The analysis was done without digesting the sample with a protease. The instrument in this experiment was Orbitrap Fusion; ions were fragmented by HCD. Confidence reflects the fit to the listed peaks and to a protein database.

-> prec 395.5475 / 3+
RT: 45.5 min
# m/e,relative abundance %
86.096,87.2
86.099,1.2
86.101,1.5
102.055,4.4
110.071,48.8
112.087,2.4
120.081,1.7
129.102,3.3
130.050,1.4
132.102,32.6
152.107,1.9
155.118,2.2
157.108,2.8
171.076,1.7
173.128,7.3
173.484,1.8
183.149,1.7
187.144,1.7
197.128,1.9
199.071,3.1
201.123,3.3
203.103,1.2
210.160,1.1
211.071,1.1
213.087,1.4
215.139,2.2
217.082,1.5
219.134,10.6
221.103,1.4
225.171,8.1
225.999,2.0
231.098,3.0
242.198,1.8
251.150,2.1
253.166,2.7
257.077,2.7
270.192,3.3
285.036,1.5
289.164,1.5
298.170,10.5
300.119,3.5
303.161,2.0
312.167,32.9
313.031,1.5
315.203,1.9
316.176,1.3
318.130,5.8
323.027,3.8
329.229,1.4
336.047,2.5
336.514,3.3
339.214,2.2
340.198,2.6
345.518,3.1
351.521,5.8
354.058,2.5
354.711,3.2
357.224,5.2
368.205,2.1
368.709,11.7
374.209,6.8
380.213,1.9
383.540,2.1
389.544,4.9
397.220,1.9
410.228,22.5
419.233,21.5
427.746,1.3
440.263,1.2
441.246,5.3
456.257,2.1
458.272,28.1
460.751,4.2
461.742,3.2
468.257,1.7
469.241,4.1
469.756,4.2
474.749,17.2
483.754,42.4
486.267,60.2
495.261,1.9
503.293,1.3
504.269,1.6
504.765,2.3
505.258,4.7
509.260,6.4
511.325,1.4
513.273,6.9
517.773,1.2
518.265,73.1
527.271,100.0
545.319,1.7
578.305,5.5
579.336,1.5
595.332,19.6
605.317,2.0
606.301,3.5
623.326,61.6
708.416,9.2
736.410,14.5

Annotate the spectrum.
86.10 imm. L/I, 102.06 imm. E, 110.07 imm. H, 112.09 imm. R-17, 132.10 y1, 187.14 internal-LT-28, 197.13 internal-LT-18, 199.07 internal-SE-18, 201.12 y2-18, 203.10 internal-TE-28, 213.09 internal-TE-18, 215.14 internal-LT, 217.08 internal-SE, 219.13 y2, 231.10 internal-TE, 242.20 a2, 251.15 internal-HL, 253.17 b2-17, 270.19 b2, 300.12 internal-TES-18, 303.16 b5-18^2, 312.17 b5^2, 318.13 internal-TES, 329.23 a3, 339.21 b3-18, 340.20 b3-17, 357.22 b3, 368.71 b6^2, 389.54 parent-18^3, 410.23 b7-18^2, 419.23 b7^2, 458.27 a4, 468.26 b4-18, 469.24 b4-17, 474.75 b8-18^2, 483.75 b8^2, 486.27 b4, 518.27 b9-18^2, 527.27 b9^2, 595.33 a5, 605.32 b5-18, 606.30 b5-17, 623.33 b5, 708.42 a6, 736.41 b6

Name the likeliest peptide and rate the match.
1. RLSEHLTESI | high